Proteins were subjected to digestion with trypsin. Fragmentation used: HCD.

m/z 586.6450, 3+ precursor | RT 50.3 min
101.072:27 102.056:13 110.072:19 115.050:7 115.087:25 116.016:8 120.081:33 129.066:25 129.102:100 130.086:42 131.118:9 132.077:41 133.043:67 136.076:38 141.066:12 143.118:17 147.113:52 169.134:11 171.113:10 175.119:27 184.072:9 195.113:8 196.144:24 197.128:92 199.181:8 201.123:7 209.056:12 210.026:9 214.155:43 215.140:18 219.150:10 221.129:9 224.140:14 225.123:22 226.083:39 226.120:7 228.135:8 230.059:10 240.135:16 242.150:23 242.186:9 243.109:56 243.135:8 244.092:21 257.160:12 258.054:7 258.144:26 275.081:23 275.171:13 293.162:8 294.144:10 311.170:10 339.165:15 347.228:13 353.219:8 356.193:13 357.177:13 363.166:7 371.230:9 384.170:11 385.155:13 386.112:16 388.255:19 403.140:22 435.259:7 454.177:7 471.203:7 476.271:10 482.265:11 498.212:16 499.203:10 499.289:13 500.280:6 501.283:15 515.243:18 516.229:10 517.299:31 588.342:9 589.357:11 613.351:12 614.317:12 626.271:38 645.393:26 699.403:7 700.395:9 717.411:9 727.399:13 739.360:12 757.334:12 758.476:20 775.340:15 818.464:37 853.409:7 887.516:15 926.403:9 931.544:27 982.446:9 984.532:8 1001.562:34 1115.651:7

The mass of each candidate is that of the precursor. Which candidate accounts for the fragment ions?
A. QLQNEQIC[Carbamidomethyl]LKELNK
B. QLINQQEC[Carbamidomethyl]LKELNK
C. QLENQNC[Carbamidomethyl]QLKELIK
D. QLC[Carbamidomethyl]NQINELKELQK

Answer: D
Ion matches (b and y): 2 for A, 2 for B, 2 for C and 11 for D.

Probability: 99%
Fragment assignments: y_1 147.113; y_2 275.171; y_3 388.255; y_4 517.299; y_5 645.393; y_6 758.476; y_7 887.516; y_8 1001.562; y_8++ 501.283; b_2 242.150; b_4 516.229; y_1-H2O 129.102; y_1-NH3 130.086; y_2-H2O 257.160; y_2-NH3 258.144; y_3-NH3 371.230; y_4-H2O 499.289; y_7-H2O++ 435.259; y_8-NH3 984.532; b_2-H2O 224.140; b_2-NH3 225.123; b_3-H2O 384.170; b_3-NH3 385.155; b_4-H2O 498.212; b_5-H2O 626.271; b_6-H2O 739.360; b_8-H2O 982.446; a_1 101.072; a_2 214.155; int. INE-H2O 339.165; int. INE 357.177; int. C[Carbamidomethyl]NQ 403.140; immonium E 102.056; immonium C(cam) 133.043
Probably mixed in: NQITQLESLK/2 at m/z 587.33, with b_2 243.109; y_3 347.228; b_3 356.193; y_4 476.271; y_5 589.357; y_6 717.411; y_7 818.464; y_8 931.544